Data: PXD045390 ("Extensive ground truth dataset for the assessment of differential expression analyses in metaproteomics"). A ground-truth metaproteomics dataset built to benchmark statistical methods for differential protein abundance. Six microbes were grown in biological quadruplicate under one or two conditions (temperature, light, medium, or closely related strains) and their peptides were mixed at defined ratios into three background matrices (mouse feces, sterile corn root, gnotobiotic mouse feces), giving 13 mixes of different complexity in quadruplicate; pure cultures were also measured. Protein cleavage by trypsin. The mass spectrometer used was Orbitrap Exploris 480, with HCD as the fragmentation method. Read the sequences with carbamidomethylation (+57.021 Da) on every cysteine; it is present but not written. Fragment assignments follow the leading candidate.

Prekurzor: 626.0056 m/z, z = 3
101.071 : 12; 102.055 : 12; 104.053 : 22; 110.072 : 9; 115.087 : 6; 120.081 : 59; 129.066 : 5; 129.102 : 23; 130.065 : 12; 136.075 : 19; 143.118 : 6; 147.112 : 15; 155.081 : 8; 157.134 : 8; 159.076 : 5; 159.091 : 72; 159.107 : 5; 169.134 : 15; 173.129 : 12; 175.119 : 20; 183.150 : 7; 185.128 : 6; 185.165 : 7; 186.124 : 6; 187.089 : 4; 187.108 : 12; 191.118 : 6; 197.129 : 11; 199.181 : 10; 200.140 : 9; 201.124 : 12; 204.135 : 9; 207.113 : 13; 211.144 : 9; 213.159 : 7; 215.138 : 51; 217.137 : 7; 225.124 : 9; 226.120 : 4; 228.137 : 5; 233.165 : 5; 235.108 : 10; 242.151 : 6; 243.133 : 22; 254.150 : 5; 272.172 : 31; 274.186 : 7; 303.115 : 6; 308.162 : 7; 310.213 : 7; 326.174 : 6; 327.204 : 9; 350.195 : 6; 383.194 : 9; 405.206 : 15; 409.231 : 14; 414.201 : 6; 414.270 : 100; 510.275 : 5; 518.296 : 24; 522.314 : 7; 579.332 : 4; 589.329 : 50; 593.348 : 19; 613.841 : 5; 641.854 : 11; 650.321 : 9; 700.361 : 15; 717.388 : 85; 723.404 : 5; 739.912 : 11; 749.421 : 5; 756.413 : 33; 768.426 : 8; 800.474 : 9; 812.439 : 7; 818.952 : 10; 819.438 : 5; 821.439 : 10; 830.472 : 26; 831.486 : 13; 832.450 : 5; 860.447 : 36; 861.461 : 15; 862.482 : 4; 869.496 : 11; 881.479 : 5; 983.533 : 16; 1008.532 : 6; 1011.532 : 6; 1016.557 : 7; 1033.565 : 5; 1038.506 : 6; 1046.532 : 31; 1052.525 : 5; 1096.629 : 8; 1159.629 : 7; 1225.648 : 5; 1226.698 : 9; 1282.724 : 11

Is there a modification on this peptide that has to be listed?
No modification to report.

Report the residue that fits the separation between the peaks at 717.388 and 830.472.
The match is leucine or isoleucine (L/I): gap 113.084, residue mass 113.084.

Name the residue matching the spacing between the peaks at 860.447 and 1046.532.
Gap 186.085: tryptophan (W), residue mass 186.079.

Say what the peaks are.
101.071	imm Q
102.055	imm E
120.081	imm F
159.091	imm W
175.119	y1
207.113	a2
235.108	b2
308.162	a3
350.195	y6-H2O^2
405.206	y3
518.296	y4
589.329	y5
613.841	y10^2
650.321	b6
700.361	y6-NH3
717.388	y6
812.439	y14-H2O^2
821.439	y14^2
830.472	y7
860.447	b8
1016.557	y8
1046.532	b9
1159.629	b10
1226.698	y10

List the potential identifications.
FSTGKEPLWIQAITER (confidence 99%)

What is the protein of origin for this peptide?
Oxidoreductase (RL0278, Q1MMN4, Rhizobium johnstonii), residues 186 to 201 (shared; other genes: 13).